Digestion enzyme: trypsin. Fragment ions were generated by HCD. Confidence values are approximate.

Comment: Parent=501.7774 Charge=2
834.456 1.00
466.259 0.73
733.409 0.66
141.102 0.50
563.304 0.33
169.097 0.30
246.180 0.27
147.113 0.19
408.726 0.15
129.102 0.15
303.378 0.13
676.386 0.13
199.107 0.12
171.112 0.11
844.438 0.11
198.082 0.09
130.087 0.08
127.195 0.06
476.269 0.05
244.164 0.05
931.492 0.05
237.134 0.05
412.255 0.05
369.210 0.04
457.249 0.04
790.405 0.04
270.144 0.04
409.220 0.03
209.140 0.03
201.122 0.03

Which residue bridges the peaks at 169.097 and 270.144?
A residue mass of 101.048, that of threonine (T), matches the observed gap of 101.047.

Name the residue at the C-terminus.
Residue: lysine (K).

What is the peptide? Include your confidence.
- APTGLSTEVK - 99%

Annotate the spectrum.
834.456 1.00 y8
466.259 0.73 y9++
733.409 0.66 y7
141.102 0.50 a2
563.304 0.33 y5
169.097 0.30 b2
246.180 0.27 y2
147.113 0.19 y1
408.726 0.15 y8-H2O++
129.102 0.15 y1-H2O
303.378 0.13 ?
676.386 0.13 y6
199.107 0.12 int(PT)
171.112 0.11 int(GL)
844.438 0.11 ?
198.082 0.09 ?
130.087 0.08 y1-NH3
127.195 0.06 ?
476.269 0.05 y4
244.164 0.05 ?
931.492 0.05 ?
237.134 0.05 ?
412.255 0.05 ?
369.210 0.04 int(PTGL)
457.249 0.04 y9-H2O++
790.405 0.04 ?
270.144 0.04 b3
409.220 0.03 y8-NH3++
209.140 0.03 ?
201.122 0.03 int(LS)